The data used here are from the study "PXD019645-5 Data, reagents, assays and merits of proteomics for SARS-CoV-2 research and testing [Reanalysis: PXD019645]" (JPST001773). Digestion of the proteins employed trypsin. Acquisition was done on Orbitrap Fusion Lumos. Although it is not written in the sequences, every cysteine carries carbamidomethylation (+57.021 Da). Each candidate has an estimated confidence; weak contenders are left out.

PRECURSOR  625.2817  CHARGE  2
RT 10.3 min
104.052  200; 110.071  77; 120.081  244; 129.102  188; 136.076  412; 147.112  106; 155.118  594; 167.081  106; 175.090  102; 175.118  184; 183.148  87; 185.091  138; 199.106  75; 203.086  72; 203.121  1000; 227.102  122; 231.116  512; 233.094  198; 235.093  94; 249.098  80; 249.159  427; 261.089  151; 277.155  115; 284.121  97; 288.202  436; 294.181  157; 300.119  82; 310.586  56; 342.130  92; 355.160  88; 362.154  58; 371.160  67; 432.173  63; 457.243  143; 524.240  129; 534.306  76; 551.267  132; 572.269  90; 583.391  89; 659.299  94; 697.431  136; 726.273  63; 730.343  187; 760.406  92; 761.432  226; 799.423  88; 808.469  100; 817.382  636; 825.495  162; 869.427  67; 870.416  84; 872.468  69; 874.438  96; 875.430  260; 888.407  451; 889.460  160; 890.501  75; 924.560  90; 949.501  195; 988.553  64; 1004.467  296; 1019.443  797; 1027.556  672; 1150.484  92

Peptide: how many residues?
It contains 11 residues.

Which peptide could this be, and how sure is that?
VMMASASDYFK
Confidence: 99%

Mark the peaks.
203.12 (a2) | 1019.44 (y9) | 817.38 (y7) | 231.12 (b2) | 888.41 (y8) | 136.08 (immonium Y) | 120.08 (immonium F) | 104.05 (immonium M) | 129.10 (y1-18) | 730.34 (y6) | 294.18 (y2) | 457.24 (y3) | 277.16 (y2-17) | 147.11 (y1) | 175.09 (internal MA-28) | 659.30 (y5) | 1150.48 (y10) | 572.27 (y4) | 203.09 (internal MA) | 362.15 (b3)

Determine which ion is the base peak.
m/z 203.121 is a2: the first 2 residues (VM), charge 1+, minus CO.

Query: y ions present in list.
y1, y2, y3, y4, y5, y6, y7, y8, y9 and y10.

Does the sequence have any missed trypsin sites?
No missed sites.